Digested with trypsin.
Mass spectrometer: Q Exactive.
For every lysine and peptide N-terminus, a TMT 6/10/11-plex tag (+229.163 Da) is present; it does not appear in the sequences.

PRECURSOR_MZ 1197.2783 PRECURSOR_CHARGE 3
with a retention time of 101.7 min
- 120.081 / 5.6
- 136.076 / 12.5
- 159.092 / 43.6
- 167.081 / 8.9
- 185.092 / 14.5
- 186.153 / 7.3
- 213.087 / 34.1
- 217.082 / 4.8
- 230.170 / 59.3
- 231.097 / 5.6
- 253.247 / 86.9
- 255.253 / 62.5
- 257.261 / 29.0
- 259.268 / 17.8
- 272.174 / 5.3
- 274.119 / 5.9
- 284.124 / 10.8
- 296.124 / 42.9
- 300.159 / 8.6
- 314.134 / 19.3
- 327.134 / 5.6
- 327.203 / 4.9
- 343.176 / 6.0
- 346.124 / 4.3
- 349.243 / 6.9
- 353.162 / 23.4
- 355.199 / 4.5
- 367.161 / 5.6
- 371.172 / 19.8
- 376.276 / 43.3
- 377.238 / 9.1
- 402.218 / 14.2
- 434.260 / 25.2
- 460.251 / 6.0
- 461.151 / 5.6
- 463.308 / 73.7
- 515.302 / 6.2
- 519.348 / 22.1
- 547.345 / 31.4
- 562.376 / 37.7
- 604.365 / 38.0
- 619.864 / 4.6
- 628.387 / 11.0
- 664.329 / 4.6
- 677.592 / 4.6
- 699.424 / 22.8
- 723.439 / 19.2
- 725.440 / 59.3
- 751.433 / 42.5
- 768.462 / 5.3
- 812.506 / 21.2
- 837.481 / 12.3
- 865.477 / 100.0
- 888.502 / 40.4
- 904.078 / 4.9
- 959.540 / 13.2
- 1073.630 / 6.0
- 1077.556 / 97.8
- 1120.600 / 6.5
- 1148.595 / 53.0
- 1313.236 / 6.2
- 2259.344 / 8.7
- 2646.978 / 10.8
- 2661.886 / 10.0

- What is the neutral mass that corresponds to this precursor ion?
  Take the m/z, subtract 1.00728, multiply what remains by 3, and you get 3588.813 Da.

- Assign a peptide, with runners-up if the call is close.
  FGIGFNPDAPDTLPSWLTEDDLAYYVSK [99%]

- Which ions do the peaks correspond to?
  376.276: y(1); 463.308: y(2); 562.376: y(3); 725.440: y(4); 888.502: y(5); 959.540: y(6); 377.238: b(1); 434.260: b(2); 547.345: b(3); 604.365: b(4); 751.433: b(5); 865.477: b(6); 1077.556: b(8); 1148.595: b(9); 349.243: a(1); 519.348: a(3); 723.439: a(5); 837.481: a(6); 1120.600: a(9); 167.081: int. PS-H2O; 185.092: int. PS; 213.087: int. PD; 217.082: int. DT; 231.097: int. TE; 274.119: int. SW; 284.124: int. PDA; 296.124: int. PDT-H2O; 314.134: int. PDT; 327.134: int. YY; 346.124: int. TED; 353.162: int. PSW-H2O; 371.172: int. PSW; 461.151: int. TEDD; 120.081: F immonium; 136.076: Y immonium; 159.092: W immonium; 230.170: whole tag